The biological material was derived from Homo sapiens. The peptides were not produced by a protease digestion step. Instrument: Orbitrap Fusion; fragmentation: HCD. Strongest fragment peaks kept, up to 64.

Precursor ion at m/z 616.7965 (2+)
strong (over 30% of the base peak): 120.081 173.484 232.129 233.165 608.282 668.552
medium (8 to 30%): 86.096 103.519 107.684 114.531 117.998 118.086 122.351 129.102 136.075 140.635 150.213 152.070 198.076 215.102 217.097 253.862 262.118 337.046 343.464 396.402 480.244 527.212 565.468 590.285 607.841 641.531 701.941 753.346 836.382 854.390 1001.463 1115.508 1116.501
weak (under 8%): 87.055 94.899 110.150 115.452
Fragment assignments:
* 118.086 = y1
* 232.129 = y2
* 480.244 = y4
* 590.285 = b5
* 753.346 = b6
* 854.390 = b7
* 1001.463 = b8
* 1115.508 = b9
* 215.102 = y2-NH3
* 836.382 = b7-H2O
* 233.165 = a2
* 608.282 = prec-NH3 2+
* 262.118 = internal FN
* 527.212 = internal DYTF
* 86.096 = imm. L/I
* 87.055 = imm. N
* 120.081 = imm. F
* 136.075 = imm. Y
Possible peptides:
* FLVDDYTFNV (99%)
Mods: none
Mass error: +1.9 ppm
Matched intensity: 55%
Bonds covered: 5 of 9
Protein: Negative elongation factor B (NELFB, Q8WX92)
Location: 380-389
Species: Homo sapiens
Stretches of unproven order: F1-D5